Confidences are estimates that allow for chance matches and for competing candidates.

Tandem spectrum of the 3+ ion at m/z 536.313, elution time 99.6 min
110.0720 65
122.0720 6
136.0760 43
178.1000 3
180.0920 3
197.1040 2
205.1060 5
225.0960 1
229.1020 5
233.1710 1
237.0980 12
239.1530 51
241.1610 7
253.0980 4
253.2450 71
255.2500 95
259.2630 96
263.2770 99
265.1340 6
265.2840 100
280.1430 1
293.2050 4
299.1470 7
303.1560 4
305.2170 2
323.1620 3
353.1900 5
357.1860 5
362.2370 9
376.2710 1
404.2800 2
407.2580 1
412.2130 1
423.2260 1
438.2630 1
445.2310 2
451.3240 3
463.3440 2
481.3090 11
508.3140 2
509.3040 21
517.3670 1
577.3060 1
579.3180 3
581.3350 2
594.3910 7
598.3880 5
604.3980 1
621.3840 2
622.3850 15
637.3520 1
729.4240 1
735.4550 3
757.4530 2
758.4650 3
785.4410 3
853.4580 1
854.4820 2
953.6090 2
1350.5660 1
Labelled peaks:
ion	m/z
y1 +K[TMTpro]	451.3240
y2 +F	598.3880
y3 +H	735.4550
b1 +[TMTpro]-G	362.2370
b2 +F	509.3040
b3 +L	622.3850
b4 +Y	785.4410
b5-18	854.4820
a2	481.3090
a3	594.3910
a4	757.4530
immonium H	110.0720
immonium Y	136.0760
tag ion	305.2170
Call: [TMTpro]-GFLYSHFK[TMTpro] - firm
Modified residues: a TMTpro tag on the N-terminus and a TMTpro tag on K8 | Molecular formula: C66[13C]14H117N13[15N]4O17 | Theoretical neutral mass: 1605.9164 Da | Intensity explained: 23%

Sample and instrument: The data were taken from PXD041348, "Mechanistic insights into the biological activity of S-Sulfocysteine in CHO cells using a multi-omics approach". This sample is of Cricetulus griseus origin. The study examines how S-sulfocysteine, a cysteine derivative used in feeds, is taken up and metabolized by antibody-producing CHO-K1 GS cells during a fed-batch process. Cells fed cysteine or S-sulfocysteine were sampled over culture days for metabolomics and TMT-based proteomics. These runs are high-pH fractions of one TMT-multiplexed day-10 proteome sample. Recorded for this sample: run type: fraction series; strain: CHO-K1 GS; material: cells; extract: tryptic peptides, high pH reversed-phase fraction; fraction: fraction 4. Proteins were cut into peptides with trypsin. MS/MS acquired on timsTOF Pro.